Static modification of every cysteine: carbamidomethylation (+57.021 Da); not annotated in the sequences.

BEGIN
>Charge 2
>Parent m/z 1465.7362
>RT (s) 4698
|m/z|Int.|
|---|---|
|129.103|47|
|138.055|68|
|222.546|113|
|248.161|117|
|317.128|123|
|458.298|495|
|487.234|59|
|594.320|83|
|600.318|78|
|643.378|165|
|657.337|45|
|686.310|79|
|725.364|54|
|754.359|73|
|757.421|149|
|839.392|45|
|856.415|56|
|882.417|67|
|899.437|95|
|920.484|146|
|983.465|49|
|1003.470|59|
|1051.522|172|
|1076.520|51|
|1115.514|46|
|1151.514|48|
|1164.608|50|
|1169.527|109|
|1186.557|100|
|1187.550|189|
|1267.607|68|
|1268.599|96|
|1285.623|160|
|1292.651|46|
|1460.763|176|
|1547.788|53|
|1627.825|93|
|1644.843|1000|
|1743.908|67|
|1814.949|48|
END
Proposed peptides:
#1 MGQLGLGNQTDAVPSPAQIMYNGQPITK as its M+1 isotope, probability 90%
Calculated monoisotopic mass: 2928.4474 Da
Matched intensity: 85%
Backbone bonds with an ion: 17 of 27
Measured neutral mass: 2929.458 Da (M+1 peak)
Annotated peaks: 129.10: y1-H2O | 248.16: y2 | 317.13: b3 | 458.30: y4 | 487.23: b5 | 600.32: b6 | 643.38: y6 | 657.34: b7 | 754.36: b8-NH3 | 757.42: y7 | 882.42: b9-NH3 | 899.44: b9 | 920.48: y8 | 983.47: b10-NH3 | 1051.52: y9 | 1115.51: b11 | 1164.61: y10 | 1169.53: b12-NH3 | 1186.56: b12 | 1187.55: b12 13C | 1267.61: b13-H2O | 1268.60: b13-NH3 | 1285.62: b13 | 1460.76: y13 | 1547.79: y14 | 1627.83: y15-NH3 | 1644.84: y15 | 1743.91: y16 | 1814.95: y17

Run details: Taxon: Homo sapiens. Sample details: material: kidney tissue; method: LC-MS/MS, Q Exactive HF. Protein cleavage by trypsin. MS2 fragmentation method: HCD.